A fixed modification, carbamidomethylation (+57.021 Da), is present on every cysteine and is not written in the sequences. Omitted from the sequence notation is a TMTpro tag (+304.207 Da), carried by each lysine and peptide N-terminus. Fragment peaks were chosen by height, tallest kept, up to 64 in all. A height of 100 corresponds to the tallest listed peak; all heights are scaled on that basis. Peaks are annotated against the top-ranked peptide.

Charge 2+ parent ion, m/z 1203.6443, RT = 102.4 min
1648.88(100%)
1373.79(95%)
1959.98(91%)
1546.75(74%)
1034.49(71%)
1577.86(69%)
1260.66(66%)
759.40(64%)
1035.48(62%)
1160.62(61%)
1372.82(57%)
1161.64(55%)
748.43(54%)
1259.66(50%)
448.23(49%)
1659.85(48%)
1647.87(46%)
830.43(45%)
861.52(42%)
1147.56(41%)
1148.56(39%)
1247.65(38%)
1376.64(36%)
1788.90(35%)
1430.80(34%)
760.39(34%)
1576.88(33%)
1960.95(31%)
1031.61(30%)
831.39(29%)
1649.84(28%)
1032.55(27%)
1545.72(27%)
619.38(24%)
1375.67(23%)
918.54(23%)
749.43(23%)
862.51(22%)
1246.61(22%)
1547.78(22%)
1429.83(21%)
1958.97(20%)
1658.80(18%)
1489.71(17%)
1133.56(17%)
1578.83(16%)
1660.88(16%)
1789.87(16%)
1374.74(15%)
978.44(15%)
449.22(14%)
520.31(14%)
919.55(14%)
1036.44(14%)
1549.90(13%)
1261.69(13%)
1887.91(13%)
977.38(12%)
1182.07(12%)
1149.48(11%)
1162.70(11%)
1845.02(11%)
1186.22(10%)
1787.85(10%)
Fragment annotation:
| m/z | ion |
|---|---|
| 448.23 | y4 |
| 449.22 | y4 13C |
| 520.31 | b3 |
| 619.38 | b4 |
| 748.43 | b5 |
| 749.43 | b5 13C |
| 759.40 | y7 |
| 760.39 | y7 13C |
| 830.43 | y8 |
| 831.39 | y8 13C |
| 861.52 | b6 |
| 862.51 | b6 13C |
| 918.54 | b7 |
| 919.55 | b7 13C |
| 977.38 | y9 |
| 1031.61 | b8 |
| 1034.49 | y10 |
| 1147.56 | y11 |
| 1160.62 | b9 |
| 1161.64 | b9 13C |
| 1246.61 | y12 |
| 1259.66 | b10 |
| 1372.82 | b11 |
| 1375.67 | y13 |
| 1429.83 | b12 |
| 1545.72 | y15 |
| 1576.88 | b13 |
| 1647.87 | b14 |
| 1658.80 | y16 |
| 1787.85 | y17 |
| 1958.97 | b17 |
Peptide: GGTVELGLEVLGFAPVDGDTR (0.99)
Modified residues: only the fixed ones; Theoretical neutral mass: 2405.2763 Da; Precursor error: -0.9 ppm; Explained intensity: 48%; Neutral mass: 2405.274 Da; Order not fixed by the main ion series: G1-T3, P15-D17, G18-R21

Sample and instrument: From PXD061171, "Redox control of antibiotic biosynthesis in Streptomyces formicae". The origin of the sample is Streptomyces formicae. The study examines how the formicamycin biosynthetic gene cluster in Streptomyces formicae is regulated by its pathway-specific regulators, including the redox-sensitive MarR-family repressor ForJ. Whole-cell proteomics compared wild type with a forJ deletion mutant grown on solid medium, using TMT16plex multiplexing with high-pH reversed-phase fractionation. Experimental condition: material: whole-cell biomass; medium: SFM agar; time: 5 days growth. Enzymatic digestion was performed using trypsin. Spectra were recorded on Orbitrap Eclipse using CID fragmentation. Fragment m/z values are accurate only to about 0.5.